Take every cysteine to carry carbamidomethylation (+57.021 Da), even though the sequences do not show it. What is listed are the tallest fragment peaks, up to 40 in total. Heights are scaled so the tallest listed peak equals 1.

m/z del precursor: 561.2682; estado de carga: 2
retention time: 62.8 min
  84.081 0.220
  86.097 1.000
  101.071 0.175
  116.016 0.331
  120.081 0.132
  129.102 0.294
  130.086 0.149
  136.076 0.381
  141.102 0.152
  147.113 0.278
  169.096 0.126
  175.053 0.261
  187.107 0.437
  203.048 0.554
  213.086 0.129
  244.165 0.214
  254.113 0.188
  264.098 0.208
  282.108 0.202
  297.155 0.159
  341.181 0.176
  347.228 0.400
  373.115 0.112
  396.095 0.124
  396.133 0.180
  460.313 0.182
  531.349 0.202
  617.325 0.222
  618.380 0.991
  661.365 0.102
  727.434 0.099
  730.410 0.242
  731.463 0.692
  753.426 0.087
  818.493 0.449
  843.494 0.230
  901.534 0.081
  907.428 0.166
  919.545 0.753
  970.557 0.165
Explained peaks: 86.097 imm. L/I, 187.107 a2, 347.228 y3, 129.102 y1-H2O, 147.113 y1, 84.081 imm. K-NH3, 907.428 y8, 130.086 y1-NH3, 661.365 y6
Possible identities:
  DVDMAGWLSK: 90%
Modifications: none
Formula: C49H76N12O16S
Theoretical neutral mass: 1120.5223 Da
Explained intensity: 27%
Source protein: Putative centaurin alpha (A0A3Q0KKI3)
Location: 270-279
Organism: Schistosoma mansoni
Measured neutral mass: 1120.522 Da

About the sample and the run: The sample comes from Schistosoma mansoni. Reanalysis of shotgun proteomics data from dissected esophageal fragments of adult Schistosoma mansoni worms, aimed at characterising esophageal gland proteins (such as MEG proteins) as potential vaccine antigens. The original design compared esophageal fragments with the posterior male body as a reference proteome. Recorded for this sample: material: esophageal fragment of adult worm; time: adult, 45 days after mouse infection. Protease used: trypsin. MS instrument: Q Exactive HF.